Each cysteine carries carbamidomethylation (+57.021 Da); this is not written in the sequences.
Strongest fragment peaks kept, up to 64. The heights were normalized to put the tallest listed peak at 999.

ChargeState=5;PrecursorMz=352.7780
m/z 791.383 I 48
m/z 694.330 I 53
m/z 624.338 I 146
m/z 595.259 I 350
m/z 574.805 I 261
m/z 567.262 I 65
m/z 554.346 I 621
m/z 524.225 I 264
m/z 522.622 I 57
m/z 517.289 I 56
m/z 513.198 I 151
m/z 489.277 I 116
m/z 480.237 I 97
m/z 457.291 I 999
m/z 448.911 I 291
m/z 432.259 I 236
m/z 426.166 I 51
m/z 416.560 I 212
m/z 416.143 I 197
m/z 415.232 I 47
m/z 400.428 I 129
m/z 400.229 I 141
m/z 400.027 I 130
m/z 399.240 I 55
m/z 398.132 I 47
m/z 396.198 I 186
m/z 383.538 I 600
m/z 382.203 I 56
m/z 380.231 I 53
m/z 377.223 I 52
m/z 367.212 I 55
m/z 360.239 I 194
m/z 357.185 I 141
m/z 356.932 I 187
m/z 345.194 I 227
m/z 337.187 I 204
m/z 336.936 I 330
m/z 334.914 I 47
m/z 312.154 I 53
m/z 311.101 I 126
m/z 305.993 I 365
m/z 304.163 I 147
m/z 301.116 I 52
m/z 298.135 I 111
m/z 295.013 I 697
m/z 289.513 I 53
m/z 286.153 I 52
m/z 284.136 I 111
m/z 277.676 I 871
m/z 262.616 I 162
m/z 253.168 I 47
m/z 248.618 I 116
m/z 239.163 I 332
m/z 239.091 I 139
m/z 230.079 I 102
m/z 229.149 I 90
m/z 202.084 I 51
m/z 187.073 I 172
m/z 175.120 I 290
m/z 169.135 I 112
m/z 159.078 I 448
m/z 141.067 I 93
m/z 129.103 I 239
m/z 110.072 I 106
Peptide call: DANDPVDDRHAPPGKR
How sure: 99%
Not ruled out: none in contention
Elemental formula: C72H114N26O26 | Monoisotopic mass: 1758.8398 Da | Precursor mass error: +7.9 ppm | Share of listed intensity explained: 54% | Protein's organism: Homo sapiens | Observed mass: 1758.854 Da | Order taken from the database: D1-A2, D8-A11, G14-K15
Peak labels:
y1	175.120
y3	360.239
y4	457.291
y4++	229.149
y5	554.346
y5++	277.676
y9++	517.289
y9+++	345.194
y10++	574.805
y10+++	383.538
y11++	624.338
y11+++	416.560
y12+++	448.911
b2	187.073
b3	301.116
b4	416.143
b5	513.198
b4-H2O	398.132
a2	159.078
ND-CO internal	202.084
ND internal	230.079
PPGK internal	380.231
DRHA internal	480.237
DDRH internal	524.225
immonium H	110.072

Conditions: Sample: Homo sapiens. Cleaved with trypsin. Fragmented by HCD.